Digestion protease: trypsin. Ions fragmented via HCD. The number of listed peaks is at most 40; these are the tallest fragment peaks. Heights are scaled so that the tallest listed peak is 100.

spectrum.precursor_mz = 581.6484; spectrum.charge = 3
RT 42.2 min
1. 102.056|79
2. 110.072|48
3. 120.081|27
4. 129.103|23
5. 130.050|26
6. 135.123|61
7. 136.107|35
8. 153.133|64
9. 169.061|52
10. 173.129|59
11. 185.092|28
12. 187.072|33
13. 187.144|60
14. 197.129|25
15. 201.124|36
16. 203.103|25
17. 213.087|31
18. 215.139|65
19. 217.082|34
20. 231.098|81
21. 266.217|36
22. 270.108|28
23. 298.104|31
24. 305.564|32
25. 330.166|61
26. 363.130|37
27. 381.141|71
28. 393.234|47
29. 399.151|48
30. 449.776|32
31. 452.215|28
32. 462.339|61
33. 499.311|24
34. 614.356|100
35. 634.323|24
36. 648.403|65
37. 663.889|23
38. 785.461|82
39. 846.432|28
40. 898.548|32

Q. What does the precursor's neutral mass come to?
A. M = (m/z − 1.00728) × 3 = 1741.923 Da.

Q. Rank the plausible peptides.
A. {"EGETVTEVIHGEPVIK[Label:13C(6)]": 0.99}

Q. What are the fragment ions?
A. y11 2+ = 614.356, y7 = 785.461, int(ET) = 231.098, a1 = 102.056, y6 = 648.403, y1 = 153.133, y1-H2O = 135.123, y4 = 462.339, int(ETV) = 330.166, int(TV-CO) = 173.129, b2-H2O = 169.061, b4-H2O = 399.151, Imm-H = 110.072, y7 2+ = 393.234, y2 = 266.217, int(TV) = 201.124, y1-NH3 = 136.107, b2 = 187.072, y8 2+ = 449.776, y8 = 898.548, int(ET-H2O) = 213.087, b3-H2O = 298.104, int(PV) = 197.129, int(ET-CO) = 203.103, y9 2+ = 499.311, y12 2+ = 663.889

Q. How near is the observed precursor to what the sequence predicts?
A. Using the theoretical m/z of 581.6471, one obtains an error of +2.3 ppm.

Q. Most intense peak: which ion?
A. It is y11 2+ at m/z 614.356: the last 11 residues (TEVIHGEPVIK), charge 2+.